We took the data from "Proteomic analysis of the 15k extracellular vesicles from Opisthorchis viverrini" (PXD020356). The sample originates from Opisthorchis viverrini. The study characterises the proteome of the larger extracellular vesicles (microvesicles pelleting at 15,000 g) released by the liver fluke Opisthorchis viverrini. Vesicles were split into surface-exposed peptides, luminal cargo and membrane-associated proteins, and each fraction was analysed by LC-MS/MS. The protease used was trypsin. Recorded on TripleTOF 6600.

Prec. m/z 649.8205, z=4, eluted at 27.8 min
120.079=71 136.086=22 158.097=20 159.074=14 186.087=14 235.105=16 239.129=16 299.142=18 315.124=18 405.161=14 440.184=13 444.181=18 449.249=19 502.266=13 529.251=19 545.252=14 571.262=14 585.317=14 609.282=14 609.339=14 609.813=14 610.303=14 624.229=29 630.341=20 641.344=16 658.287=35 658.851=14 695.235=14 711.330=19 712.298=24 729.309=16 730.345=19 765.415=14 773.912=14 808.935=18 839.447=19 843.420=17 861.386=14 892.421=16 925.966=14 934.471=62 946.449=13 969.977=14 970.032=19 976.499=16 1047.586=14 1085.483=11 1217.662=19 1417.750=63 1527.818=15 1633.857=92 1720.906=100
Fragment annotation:
mz,ion
839.45,y7
1217.66,y11
609.34,y11^2
773.91,y14^2 +ETV
1633.86,y15 +S
1720.91,y16 +S
934.47,y17^2 +F
610.30,y23^4
159.07,b2 +AS
658.29,b7
729.31,b8 +A
765.42,y14-NH3^2
925.97,y17-NH3^2
712.30,b8-NH3
186.09,internal NA
405.16,internal SSET
120.08,imm F
Peptide candidates:
1) ASNAANEAFSSETVGLAHLEEHAIK	probable, 90%
Mods: none; Elemental formula: C111H174N32O40; Mass error: -1.4 ppm; Explained intensity: 47%; Bonds covered: 8 of 24; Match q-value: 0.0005; Precursor neutral mass: 2595.253 Da